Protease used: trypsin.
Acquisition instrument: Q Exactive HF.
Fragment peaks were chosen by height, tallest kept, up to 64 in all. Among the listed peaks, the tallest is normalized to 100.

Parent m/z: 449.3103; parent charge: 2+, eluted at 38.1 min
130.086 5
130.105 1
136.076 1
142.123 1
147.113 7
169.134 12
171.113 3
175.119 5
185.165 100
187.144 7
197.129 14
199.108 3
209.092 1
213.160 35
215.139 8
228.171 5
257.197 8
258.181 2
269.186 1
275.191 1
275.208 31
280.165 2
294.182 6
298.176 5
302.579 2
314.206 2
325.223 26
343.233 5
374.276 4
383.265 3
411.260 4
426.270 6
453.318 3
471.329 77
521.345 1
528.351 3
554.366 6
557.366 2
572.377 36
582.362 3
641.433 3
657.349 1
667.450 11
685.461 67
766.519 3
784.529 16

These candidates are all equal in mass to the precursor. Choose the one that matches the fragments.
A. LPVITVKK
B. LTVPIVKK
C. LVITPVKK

The answer is LVITPVKK, option C. b and y ions matched: 4 for A, 7 for B and 9 for C.

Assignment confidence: 0.99
Assigned peaks: 147.113 [y1] | 275.208 [y2] | 374.276 [y3] | 471.329 [y4] | 572.377 [y5] | 685.461 [y6] | 343.233 [y6++] | 784.529 [y7] | 213.160 [b2] | 130.086 [y1-NH3] | 257.197 [y2-H2O] | 258.181 [y2-NH3] | 453.318 [y4-H2O] | 554.366 [y5-H2O] | 667.450 [y6-H2O] | 766.519 [y7-H2O] | 185.165 [a2] | 169.134 [PV-CO internal] | 171.113 [TP-CO internal] | 187.144 [IT-CO internal] | 197.129 [PV internal] | 199.108 [TP internal] | 215.139 [IT internal] | 228.171 [VK internal] | 280.165 [TPV-H2O internal] | 298.176 [TPV internal] | 314.206 [VIT internal] | 325.223 [PVK internal] | 411.260 [VITP internal] | 426.270 [TPVK internal]